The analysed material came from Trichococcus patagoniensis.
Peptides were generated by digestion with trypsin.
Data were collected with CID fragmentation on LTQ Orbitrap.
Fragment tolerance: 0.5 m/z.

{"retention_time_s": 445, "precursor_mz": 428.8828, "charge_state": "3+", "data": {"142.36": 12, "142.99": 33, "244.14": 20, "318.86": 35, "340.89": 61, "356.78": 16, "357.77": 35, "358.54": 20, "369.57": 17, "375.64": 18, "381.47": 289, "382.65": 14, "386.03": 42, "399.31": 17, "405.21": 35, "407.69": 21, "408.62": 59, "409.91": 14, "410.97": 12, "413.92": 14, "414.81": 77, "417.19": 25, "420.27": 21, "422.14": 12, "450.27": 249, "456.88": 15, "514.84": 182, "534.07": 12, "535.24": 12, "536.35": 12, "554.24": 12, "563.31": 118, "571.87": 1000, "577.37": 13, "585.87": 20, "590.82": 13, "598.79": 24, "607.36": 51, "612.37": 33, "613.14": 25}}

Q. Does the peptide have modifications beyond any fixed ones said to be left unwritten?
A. Negative.

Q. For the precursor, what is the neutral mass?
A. It is 1283.627 Da, since (m/z − 1.00728) × 3 gives that value.

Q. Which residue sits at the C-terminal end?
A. Arginine, R.

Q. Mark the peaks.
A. y_7²⁺ at 414.81 | y_8²⁺ at 450.27 | y_9²⁺ at 514.84 | y_10²⁺ at 571.87 | y_10³⁺ at 381.47 | b_2 at 142.99 | b_4 at 386.03

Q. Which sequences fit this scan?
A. AANEAPAAEERR
Posterior probability: 0.99

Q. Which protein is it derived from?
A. SSU ribosomal protein S1P (C8U37_10772, A0A2T5ILJ9), residues 371 to 382.

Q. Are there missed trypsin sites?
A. 1, located after R11.